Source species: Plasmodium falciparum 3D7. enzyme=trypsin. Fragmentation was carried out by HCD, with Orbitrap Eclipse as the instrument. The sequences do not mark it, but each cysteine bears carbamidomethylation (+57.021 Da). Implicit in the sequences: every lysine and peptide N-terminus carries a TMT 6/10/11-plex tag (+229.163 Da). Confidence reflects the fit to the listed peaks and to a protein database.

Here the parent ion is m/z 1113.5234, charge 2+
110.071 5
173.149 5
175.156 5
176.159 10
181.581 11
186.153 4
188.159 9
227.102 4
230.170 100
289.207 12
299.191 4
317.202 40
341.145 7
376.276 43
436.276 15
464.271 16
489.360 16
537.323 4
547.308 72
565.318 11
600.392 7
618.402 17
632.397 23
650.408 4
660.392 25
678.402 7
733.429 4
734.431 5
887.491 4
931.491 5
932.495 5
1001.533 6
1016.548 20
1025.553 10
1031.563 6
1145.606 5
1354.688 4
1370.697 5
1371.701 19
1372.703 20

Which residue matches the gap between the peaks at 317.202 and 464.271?
A difference of 147.069 is observed; it matches phenylalanine (F), residue mass 147.068.

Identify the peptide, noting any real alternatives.
SFT[+79.9663]LPENVS[+79.9663]EDEIK, 99%

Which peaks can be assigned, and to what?
376.276 y1+, 489.360 y2+, 618.402 y3+, 733.429 y4+, 317.202 b1+, 464.271 b2+, 600.392 y3-H2O+, 931.491 y6-H3PO4+, 1370.697 y10-H3PO4+, 547.308 b3-H3PO4+, 660.392 b4-H3PO4+, 289.207 a1+, 436.276 a2+, 227.102 int(PE), 341.145 int(PEN), 230.170 whole tag, 932.495 y6-H3PO4+ isotope

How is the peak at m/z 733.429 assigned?
The ion observed at m/z 733.429 is y4+. It represents the last 4 residues (DEIK), charge 1+.

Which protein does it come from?
Small heat shock protein, putative (PF3D7_1304500, Q8IES0), residues 170 to 183.

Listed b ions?
b1 and b2.

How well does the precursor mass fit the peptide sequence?
Using the theoretical m/z of 1113.5229, one obtains an error of +0.5 ppm.